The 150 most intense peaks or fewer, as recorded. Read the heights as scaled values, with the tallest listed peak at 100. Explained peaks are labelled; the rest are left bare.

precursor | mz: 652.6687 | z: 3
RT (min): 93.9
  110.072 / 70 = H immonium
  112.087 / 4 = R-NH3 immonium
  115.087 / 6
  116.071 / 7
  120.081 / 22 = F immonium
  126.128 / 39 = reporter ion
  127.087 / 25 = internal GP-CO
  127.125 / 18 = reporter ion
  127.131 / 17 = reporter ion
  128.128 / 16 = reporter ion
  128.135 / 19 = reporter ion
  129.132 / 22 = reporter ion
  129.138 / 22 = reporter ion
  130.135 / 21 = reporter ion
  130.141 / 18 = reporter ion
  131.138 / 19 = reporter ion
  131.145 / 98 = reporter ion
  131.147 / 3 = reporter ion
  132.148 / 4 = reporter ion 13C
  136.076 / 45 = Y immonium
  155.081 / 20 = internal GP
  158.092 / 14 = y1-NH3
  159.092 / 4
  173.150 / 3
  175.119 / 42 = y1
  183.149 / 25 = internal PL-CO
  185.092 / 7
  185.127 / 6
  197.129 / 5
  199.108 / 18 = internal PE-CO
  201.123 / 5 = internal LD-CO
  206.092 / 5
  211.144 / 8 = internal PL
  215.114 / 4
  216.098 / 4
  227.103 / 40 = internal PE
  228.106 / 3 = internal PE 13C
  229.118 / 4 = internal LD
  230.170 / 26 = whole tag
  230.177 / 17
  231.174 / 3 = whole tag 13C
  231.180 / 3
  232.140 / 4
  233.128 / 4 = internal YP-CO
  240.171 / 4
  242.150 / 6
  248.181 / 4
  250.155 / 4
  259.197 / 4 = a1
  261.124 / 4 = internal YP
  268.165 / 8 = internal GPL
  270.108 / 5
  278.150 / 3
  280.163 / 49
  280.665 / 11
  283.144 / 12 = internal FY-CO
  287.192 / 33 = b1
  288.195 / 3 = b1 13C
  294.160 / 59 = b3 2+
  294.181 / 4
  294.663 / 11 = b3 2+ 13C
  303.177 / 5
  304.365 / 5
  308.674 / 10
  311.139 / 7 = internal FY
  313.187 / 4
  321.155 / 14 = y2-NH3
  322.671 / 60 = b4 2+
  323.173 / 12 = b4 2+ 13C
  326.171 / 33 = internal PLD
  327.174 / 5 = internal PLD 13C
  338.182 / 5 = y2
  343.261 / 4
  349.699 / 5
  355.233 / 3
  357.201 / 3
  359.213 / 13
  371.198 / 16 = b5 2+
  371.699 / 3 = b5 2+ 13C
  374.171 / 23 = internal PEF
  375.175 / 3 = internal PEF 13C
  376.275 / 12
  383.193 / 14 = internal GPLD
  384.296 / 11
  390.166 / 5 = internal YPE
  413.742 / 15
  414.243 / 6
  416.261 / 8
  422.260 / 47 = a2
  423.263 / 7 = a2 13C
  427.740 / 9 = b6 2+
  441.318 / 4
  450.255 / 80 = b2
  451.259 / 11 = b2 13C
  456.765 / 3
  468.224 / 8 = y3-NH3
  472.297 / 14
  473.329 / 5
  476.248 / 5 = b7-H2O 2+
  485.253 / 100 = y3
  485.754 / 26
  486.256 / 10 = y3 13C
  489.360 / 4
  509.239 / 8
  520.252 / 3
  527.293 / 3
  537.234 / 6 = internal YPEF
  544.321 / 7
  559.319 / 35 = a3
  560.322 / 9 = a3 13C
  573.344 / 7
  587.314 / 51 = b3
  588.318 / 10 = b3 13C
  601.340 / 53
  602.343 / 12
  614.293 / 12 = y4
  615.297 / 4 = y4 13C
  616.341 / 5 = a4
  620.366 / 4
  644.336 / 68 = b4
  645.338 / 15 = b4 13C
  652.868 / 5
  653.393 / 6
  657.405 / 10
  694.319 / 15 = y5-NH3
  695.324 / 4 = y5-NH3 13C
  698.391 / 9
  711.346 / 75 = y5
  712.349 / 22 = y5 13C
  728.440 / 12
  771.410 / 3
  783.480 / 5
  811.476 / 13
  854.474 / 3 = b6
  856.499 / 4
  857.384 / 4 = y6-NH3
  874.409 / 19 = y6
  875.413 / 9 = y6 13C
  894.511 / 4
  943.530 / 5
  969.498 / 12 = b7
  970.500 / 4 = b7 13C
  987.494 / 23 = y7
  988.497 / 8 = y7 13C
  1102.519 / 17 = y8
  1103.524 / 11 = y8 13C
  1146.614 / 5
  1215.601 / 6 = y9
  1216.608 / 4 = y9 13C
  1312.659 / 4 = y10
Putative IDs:
- [+229.1629]-GYHGPLDLYPEFYR, probability 0.99
Molecular formula: C91[13C]4H131N20[15N]O24; Monoisotopic mass: 1954.9780 Da; Explained intensity: 78%; Backbone bonds with an ion: 13 of 13; Protein match: Alpha-1,2-mannosyltransferase ALG9 (ALG9, Q9H6U8); Protein positions: 435-448; Organism: Homo sapiens
Probable co-eluting peptide: [+229.1629]-ELEPITTSQALQIAGR/3 at m/z 652.70, with y2 232.140, y3 303.177, y4 416.261, b2 472.297, y5 544.321, b3 601.340, y6 657.405, b4 698.391, y7 728.440, b5 811.476, y8 856.499, y9 943.530

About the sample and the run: Species sampled: Homo sapiens. Conditions of this sample: run type: fraction series; material: cells; fraction: 4. The digestion used trypsin. Precursors were fragmented using HCD; instrument: Q Exactive HF.